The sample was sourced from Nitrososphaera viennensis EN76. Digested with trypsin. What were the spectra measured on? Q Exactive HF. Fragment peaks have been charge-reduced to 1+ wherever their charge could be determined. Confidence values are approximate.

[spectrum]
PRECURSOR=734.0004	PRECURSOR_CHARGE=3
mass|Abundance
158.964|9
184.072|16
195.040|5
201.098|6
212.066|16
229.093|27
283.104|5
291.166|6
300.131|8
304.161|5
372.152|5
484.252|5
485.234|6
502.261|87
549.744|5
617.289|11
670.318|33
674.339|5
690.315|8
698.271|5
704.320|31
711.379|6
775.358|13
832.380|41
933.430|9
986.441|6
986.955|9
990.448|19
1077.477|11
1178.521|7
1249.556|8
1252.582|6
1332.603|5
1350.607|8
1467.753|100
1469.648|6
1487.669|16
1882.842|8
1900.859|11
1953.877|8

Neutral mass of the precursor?
2198.979 Da; that is (m/z − 1.00728) times 3.

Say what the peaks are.
- y3, 291.166
- y5, 502.261
- y6, 617.289
- y7, 704.320
- y8, 775.358
- y9, 832.380
- y10, 933.430
- y11, 990.448
- y12, 1077.477
- y13, 1178.521
- y14, 1249.556
- y15, 1350.607
- y16, 1487.669
- y20, 1900.859
- b2, 229.093
- b3, 300.131
- y5-H2O, 484.252
- y5-NH3, 485.234
- y15-H2O, 1332.603
- y16-H2O, 1469.648
- y20-H2O, 1882.842
- y21-H2O, 1953.877
- b2-NH3, 212.066
- b3-NH3, 283.104
- a2, 201.098
- int(ADNA), 372.152

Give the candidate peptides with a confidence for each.
NNADNAIHTATSGTGASDPNSGK (prob. 0.99)